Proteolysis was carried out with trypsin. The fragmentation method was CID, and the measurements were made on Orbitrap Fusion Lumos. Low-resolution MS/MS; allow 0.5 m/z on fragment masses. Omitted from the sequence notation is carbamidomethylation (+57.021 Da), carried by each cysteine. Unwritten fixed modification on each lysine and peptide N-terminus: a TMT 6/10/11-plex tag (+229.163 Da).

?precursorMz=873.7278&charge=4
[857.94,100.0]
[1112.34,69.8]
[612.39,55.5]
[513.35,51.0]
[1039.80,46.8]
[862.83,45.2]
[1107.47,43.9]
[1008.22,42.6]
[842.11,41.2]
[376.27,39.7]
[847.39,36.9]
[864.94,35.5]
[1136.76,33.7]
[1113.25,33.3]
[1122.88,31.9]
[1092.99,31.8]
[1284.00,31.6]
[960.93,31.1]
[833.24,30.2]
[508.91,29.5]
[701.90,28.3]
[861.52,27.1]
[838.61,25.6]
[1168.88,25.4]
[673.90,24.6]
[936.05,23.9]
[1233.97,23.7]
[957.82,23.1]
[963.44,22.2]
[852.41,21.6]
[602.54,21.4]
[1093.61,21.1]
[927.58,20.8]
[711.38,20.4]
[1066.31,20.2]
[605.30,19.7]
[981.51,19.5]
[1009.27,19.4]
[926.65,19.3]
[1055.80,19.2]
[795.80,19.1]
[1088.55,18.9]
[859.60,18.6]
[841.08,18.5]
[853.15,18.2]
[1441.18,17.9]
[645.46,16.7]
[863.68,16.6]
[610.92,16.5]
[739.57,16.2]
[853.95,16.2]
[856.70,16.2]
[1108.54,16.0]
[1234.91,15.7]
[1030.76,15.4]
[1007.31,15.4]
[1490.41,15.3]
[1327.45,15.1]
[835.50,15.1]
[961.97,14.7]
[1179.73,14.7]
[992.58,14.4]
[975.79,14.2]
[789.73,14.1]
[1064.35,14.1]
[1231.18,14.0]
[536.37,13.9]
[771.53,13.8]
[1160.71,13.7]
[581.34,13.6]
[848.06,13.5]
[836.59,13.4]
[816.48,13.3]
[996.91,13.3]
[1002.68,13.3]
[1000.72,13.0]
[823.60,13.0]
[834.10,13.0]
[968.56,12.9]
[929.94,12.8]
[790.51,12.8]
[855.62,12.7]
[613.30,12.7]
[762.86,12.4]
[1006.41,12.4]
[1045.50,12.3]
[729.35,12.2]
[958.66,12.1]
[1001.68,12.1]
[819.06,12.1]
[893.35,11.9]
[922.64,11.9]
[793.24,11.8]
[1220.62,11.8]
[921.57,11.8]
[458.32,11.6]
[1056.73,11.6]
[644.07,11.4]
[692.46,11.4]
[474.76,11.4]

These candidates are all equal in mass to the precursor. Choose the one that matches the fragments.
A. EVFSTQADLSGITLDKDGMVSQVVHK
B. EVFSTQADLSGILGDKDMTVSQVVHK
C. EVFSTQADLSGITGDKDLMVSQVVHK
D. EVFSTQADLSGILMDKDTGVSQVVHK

EVFSTQADLSGITGDKDLMVSQVVHK, choice C.

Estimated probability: 99%
Annotated peaks:
m/z 376.27: y1
m/z 458.32: b2
m/z 513.35: y2
m/z 605.30: b3
m/z 612.39: y3
m/z 613.30: y3 13C
m/z 692.46: b4
m/z 711.38: y4
m/z 857.94: y20^3
m/z 921.57: b6
m/z 926.65: y6
m/z 957.82: y13^2
m/z 992.58: b7
m/z 1008.22: y14^2
m/z 1039.80: b25^3
m/z 1092.99: y16^2
m/z 1107.47: b8
m/z 1108.54: b8 13C
m/z 1112.34: b17^2
m/z 1136.76: y17^2
m/z 1168.88: b18^2
m/z 1220.62: b9
m/z 1284.00: b20^2
m/z 1327.45: b21^2
m/z 1490.41: b24^2